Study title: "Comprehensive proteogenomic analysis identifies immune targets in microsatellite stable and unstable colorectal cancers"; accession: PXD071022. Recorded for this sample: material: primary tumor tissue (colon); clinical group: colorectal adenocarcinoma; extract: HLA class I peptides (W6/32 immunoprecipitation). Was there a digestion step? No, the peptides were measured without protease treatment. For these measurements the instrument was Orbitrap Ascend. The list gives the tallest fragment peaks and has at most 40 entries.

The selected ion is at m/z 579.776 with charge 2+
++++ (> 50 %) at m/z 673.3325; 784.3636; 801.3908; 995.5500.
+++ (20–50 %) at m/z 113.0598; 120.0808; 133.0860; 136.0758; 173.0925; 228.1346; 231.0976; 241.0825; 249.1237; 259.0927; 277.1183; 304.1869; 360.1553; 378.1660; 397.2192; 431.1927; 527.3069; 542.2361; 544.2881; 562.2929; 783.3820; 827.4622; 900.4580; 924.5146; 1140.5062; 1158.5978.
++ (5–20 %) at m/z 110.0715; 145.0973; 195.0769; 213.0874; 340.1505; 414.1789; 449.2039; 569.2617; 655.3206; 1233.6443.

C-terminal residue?
Residue: leucine or isoleucine (L/I).

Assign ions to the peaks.
110.0715 = imm H; 120.0808 = imm F; 228.1346 = internal VQ; 231.0976 = a(2); 241.0825 = b(2)-H2O; 249.1237 = internal EF-CO; 259.0927 = b(2); 277.1183 = internal EF; 340.1505 = b(3)-H2O; 397.2192 = y(3); 414.1789 = internal EFH; 542.2361 = internal QEFH; 544.2881 = y(4); 655.3206 = y(5)-H2O; 673.3325 = y(5); 783.3820 = y(6)-H2O; 784.3636 = y(6)-NH3; 801.3908 = y(6); 900.4580 = y(7)

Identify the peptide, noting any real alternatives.
EEVQEFHQL
Match confidence: confident
Competing matches: none in contention

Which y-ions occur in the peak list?
y3, y4, y5, y6 and y7.

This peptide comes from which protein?
WASH complex subunit 5 (WASHC5, Q12768), residues 506 to 514.